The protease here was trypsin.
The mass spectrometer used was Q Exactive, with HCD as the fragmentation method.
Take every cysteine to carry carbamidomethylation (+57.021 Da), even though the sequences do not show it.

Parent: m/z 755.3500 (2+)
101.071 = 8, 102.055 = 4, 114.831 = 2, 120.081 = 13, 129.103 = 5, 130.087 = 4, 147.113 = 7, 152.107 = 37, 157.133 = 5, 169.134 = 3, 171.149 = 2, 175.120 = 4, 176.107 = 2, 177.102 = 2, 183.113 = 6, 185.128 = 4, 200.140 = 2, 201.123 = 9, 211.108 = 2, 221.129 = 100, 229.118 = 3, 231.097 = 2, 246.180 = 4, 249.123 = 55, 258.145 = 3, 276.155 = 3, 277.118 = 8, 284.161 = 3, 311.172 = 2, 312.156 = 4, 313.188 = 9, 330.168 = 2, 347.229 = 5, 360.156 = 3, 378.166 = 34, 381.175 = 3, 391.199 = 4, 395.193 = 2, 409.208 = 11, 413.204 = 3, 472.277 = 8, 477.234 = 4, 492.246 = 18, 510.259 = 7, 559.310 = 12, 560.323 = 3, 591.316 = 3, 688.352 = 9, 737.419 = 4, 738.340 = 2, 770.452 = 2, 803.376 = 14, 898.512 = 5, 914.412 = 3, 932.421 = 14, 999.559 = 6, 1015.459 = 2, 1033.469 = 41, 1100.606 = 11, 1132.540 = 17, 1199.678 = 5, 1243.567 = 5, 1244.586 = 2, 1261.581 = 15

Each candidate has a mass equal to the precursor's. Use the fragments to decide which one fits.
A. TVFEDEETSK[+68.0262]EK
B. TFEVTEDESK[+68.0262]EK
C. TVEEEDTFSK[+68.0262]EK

Pick B, TFEVTEDESK[+68.0262]EK. Match counts for b and y ions: 7 for A, 13 for B and 6 for C.

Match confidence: 99%
Explained peaks: 102.06 imm. E, 120.08 imm. F, 129.10 y1-H2O, 130.09 y1-NH3, 147.11 y1, 183.11 VT-H2O internal, 201.12 VT internal, 211.11 EV-H2O internal, 221.13 a2, 229.12 EV internal, 231.10 TE internal, 249.12 b2, 258.15 y2-H2O, 276.16 y2, 277.12 FE internal, 284.16 SK[+68.0262] internal, 312.16 EVT-H2O internal, 330.17 EVT internal, 360.16 b3-H2O, 378.17 b3, 395.19 ESK[+68.0262]-H2O internal, 413.20 ESK[+68.0262] internal, 472.28 y3, 477.23 b4, 559.31 y4, 688.35 y5, 803.38 y6, 914.41 y7-H2O, 932.42 y7, 1015.46 y8-H2O, 1033.47 y8, 1132.54 y9, 1243.57 y10-H2O, 1261.58 y10